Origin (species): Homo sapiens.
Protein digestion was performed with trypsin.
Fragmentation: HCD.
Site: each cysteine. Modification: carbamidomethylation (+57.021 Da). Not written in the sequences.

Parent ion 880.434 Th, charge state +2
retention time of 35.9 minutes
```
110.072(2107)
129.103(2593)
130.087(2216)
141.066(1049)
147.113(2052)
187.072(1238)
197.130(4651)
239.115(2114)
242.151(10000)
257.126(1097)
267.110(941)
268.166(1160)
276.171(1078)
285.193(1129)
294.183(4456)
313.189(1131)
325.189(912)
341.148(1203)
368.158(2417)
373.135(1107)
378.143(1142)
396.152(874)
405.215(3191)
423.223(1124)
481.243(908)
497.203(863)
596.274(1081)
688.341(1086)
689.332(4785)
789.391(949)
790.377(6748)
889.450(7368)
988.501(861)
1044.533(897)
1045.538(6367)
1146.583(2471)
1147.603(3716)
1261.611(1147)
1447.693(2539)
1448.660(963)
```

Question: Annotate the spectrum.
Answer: y1 = 147.113, y2 = 294.183, y3 = 423.223, y5 = 689.332, y6 = 790.377, y7 = 889.450, y9 = 1045.538, y10 = 1146.583, y11 = 1261.611, b3 = 242.151, b4 = 313.189, y1-H2O = 129.103, y1-NH3 = 130.087, y2-H2O = 276.171, y3-H2O = 405.215, b6-H2O = 481.243, b7-H2O = 596.274, b15-H2O = 1448.660, a4 = 285.193, internal-GE = 187.072, internal-TH = 239.115, internal-HE = 267.110, internal-THE = 368.158, internal-AGED = 373.135, internal-HEQ[Deamidated]-H2O = 378.143, internal-HEQ[Deamidated] = 396.152, internal-THEQ[Deamidated] = 497.203, imm H = 110.072

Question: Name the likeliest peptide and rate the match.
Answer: GALAGEDTGVVTHEQ[Deamidated]FK
ID confidence: firm, 99%

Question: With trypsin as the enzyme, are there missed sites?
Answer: There are none.

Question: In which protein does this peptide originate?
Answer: Serine/threonine-protein kinase PAK 6 (PAK6, Q9NQU5), residues 375 to 391.

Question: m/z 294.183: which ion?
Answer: The peak at m/z 294.183 belongs to y2, i.e. the last 2 residues (FK), charge 1+.